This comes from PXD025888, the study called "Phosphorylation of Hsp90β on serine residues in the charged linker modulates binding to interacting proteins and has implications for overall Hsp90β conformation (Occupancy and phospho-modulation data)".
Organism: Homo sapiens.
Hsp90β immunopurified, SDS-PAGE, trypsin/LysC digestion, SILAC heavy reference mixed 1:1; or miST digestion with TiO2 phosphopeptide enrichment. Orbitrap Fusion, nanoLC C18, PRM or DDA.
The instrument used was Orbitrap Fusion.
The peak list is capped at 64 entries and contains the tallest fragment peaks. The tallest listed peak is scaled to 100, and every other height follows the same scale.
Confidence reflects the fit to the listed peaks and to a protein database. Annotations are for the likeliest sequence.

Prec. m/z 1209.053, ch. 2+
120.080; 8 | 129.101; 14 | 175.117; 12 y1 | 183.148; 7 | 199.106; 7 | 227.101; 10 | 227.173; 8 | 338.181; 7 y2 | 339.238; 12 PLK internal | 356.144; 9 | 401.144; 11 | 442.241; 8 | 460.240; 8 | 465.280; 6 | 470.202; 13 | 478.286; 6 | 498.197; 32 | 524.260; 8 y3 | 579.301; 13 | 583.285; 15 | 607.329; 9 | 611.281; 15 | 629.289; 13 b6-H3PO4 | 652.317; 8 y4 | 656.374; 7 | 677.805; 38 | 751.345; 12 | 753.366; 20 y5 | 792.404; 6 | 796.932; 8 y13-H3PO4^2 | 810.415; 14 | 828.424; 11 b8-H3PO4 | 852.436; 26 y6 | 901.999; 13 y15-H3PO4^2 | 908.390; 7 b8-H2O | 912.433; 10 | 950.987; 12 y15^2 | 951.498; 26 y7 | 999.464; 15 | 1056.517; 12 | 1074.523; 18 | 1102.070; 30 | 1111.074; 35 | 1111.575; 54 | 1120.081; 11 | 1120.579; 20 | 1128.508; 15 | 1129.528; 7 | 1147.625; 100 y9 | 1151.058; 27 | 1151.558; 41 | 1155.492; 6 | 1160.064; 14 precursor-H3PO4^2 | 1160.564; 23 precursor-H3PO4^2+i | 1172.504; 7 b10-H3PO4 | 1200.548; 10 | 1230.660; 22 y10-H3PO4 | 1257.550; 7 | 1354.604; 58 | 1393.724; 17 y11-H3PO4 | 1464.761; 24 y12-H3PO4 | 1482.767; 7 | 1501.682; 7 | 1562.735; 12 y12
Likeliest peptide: EYGS[+79.9663]PLKAYT[+79.9663]PVVVTQWYR, probability 0.99
Mods: phosphorylation on S4 and phosphorylation on T10 | Molecular formula: C107H159N25O35P2 | Explained intensity: 38% | Bond coverage: 10 of 18 | Taxon: Homo sapiens